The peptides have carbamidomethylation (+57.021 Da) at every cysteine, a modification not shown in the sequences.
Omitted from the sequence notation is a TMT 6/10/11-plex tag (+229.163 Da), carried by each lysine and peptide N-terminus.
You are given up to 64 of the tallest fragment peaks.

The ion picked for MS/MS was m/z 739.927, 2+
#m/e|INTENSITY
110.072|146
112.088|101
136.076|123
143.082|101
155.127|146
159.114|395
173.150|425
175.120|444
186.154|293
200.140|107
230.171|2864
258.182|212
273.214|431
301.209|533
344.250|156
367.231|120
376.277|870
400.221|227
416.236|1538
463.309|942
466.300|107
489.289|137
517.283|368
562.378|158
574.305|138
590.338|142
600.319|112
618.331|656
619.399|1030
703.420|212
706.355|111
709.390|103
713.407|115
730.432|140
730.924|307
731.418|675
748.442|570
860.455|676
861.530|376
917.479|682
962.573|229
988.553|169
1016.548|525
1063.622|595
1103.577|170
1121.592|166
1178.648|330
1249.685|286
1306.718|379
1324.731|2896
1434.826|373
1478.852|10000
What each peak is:
cleaved tag	230.171
a1	273.214
b1	301.209
y1	376.277
b2	416.236
y2	463.309
a3	489.289
b3	517.283
y3	562.378
a4	590.338
b4-H2O	600.319
b4	618.331
y4	619.399
a5	703.420
b5-H2O	713.407
y5-H2O	730.432
prec-H2O++	730.924
b5	731.418
y5	748.442
b6	860.455
y6	861.530
b7	917.479
y7	962.573
a8	988.553
b8	1016.548
y8	1063.622
b9	1103.577
y9	1178.648
prec	1478.852
Assignment: ADTTLEGVSK
Est. probability: 99%
Mods: only the fixed ones
Formula: C58[13C]8H113N13[15N]2O22
Backbone bonds with an ion: 9 of 9
Neutral mass: 1477.839 Da
Stretches of unproven order: none

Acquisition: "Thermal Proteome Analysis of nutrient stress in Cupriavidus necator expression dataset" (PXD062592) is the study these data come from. The specimen is from Cupriavidus necator H16. Cells lysed in urea or heated over a 30–100 °C gradient then lysed; tryptic digestion, TMT-10plex labelling for thermal profiling; nano-LC C18, 300 min gradient; Q Exactive positive mode, top-12 DDA HCD; MaxQuant search. The sample: strain: H16; material: cells. The protein sample was treated with trypsin for digestion. Spectrometer: Q Exactive. Note that fragments of known charge are reported as if singly charged.